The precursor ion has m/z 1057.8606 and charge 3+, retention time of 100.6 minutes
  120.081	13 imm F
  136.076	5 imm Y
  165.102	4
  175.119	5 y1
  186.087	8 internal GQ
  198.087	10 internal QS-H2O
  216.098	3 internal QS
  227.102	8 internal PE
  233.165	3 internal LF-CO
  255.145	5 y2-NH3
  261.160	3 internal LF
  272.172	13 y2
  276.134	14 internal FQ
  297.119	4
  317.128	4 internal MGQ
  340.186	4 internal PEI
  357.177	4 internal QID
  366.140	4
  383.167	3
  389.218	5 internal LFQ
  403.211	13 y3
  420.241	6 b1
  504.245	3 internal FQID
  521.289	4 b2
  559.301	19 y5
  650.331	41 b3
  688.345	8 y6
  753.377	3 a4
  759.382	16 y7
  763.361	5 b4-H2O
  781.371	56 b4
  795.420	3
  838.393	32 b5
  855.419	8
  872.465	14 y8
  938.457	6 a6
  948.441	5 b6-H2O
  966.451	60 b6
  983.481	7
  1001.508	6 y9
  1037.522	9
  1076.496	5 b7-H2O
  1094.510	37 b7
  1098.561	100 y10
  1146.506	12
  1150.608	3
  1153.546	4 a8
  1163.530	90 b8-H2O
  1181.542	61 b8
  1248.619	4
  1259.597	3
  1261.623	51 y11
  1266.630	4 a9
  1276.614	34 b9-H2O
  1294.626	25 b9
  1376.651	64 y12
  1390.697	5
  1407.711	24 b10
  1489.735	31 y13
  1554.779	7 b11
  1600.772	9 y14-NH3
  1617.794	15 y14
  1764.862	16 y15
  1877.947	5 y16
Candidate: [TMTpro]-DTEMGQQSLLFQIDYPEIAEGVMPR, probability 0.99
Mods: a TMTpro tag on the N-terminus; Molecular formula: C133[13C]7H220N32[15N]2O45S2; Calculated monoisotopic mass: 3170.5589 Da; Error: +0.3 ppm; Share of listed intensity explained: 93%; Bond coverage: 23 of 24; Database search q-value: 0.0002

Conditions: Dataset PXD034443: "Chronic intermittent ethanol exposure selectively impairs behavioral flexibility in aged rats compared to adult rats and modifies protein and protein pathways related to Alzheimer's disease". The sample analysed here came from Rattus norvegicus. The sample: material: hippocampus; time: young adult (8 weeks old at start); tmt mix: ethanol gavage and water gavage rats; fraction: 21. The proteins had been digested by trypsin. The experiment used Q Exactive HF as its mass spectrometer.